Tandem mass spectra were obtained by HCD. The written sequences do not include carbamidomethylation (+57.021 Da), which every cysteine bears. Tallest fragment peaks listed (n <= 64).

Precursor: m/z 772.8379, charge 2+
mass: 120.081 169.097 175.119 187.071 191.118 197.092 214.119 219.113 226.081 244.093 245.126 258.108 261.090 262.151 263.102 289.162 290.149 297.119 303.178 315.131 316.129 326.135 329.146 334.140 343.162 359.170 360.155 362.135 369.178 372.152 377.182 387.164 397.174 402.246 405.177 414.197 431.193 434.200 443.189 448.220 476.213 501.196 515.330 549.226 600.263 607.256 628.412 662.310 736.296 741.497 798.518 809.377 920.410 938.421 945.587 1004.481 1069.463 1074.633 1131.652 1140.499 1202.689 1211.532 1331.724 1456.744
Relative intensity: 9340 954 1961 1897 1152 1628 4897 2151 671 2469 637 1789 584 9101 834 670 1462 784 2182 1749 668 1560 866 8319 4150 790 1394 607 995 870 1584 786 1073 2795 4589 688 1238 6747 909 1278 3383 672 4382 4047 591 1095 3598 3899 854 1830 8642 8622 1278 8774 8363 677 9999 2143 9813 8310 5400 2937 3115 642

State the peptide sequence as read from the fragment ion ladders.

A precursor at m/z 772.8379 with charge 2+ means a neutral mass of 1543.661 Da.

The y series goes from the C-terminus, and its starting value is water plus a proton (19.018):
y1 175.119: +156.101 = R
y2 262.151: +87.032 = S
y3 377.182: +115.031 = D
y4 434.200: +57.018 = G
y5 549.226: +115.026 = D
y6 662.310: +113.084 = L/I
y7 809.377: +147.067 = F
y8 938.421: +129.044 = E
y9 1069.463: +131.042 = M
y10 1140.499: +71.036 = A
y11 1211.532: +71.033 = A
What remains between the final y ion and the whole peptide (MH+)? 333.14 = perhaps F + W (order unknown)

b series (read from the N-terminus; start 1.007, a proton):
b 187.071: +186.064 = perhaps W, or A + D, or E + G (order unknown)
b 334.140: +147.069 = F
b 405.177: +71.037 = A
b 476.213: +71.036 = A
b 607.256: +131.043 = M
b 736.296: +129.040 = E

Result: (186.064 Da)FAAMEFLDGDSR, incomplete where a mass is shown. L stands for leucine or isoleucine, which have the same mass.

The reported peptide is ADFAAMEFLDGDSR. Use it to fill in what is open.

AD accounts for the 186.064 gap (calc. 186.064).
Its calculated mass is 1543.661 Da, and the precursor gives 1543.661.

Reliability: 0.99
Marked peaks:
y(1) +R: 175.119
y(2) +S: 262.151
y(3) +D: 377.182
y(4) +G: 434.200
y(5) +D: 549.226
y(6) +L: 662.310
y(7) +F: 809.377
y(8) +E: 938.421
y(9) +M: 1069.463
y(10) +A: 1140.499
y(11) +A: 1211.532
b(2) +AD: 187.071
b(3) +F: 334.140
b(4) +A: 405.177
b(5) +A: 476.213
b(6) +M: 607.256
b(7) +E: 736.296
y(2)-NH3: 245.126
y(3)-H2O: 359.170
y(3)-NH3: 360.155
y(8)-H2O: 920.410
b(3)-H2O: 316.129
b(4)-H2O: 387.164
a(5): 448.220
internal FA-CO: 191.118
internal FA: 219.113
internal ME: 261.090
internal DF: 263.102
internal FAA: 290.149
F immonium: 120.081